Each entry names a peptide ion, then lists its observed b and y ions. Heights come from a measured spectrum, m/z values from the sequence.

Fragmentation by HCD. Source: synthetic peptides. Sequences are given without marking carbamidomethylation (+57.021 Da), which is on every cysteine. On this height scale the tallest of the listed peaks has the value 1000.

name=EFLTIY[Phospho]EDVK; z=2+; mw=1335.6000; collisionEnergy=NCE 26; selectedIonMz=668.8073
m/z | height | ion
----- | ----- | -----
147.113 | 130 | y1+
246.181 | 150 | y2+
277.118 | 460 | b2+
390.202 | 100 | b3+
474.210 | 160 | y7++
490.251 | 50 | y4+
491.250 | 60 | b4+
530.752 | 120 | y8++
733.280 | 680 | y5+
846.365 | 530 | y6+
847.364 | 60 | b6+
947.412 | 1000 | y7+
1060.496 | 360 | y8+

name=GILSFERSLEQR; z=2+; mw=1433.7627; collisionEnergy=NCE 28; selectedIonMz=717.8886
m/z | height | ion
----- | ----- | -----
171.113 | 111 | b2+
175.119 | 222 | y1+
284.197 | 56 | b3+
303.178 | 1000 | y2+
394.722 | 278 | y6++
632.336 | 111 | y5+
788.437 | 56 | y6+
1132.600 | 778 | b10+

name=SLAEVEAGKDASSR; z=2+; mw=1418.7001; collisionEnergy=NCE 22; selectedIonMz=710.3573
m/z | height | ion
----- | ----- | -----
175.119 | 50 | y1+
201.123 | 240 | b2+
272.160 | 220 | b3+
349.183 | 40 | y3+
401.203 | 460 | b4+
420.220 | 570 | y4+
460.725 | 80 | y9++
500.271 | 280 | b5+
510.259 | 280 | y10++
535.247 | 260 | y5+
574.781 | 310 | y11++
610.299 | 1000 | y12++
629.314 | 200 | b6+
663.342 | 110 | y6+
666.841 | 80 | y13++
700.351 | 170 | b7+
720.363 | 600 | y7+
757.373 | 70 | b8+
791.401 | 540 | y8+
885.468 | 60 | b9+
920.443 | 690 | y9+
1000.495 | 370 | b10+
1019.512 | 310 | y10+
1148.554 | 100 | y11+
1219.591 | 80 | y12+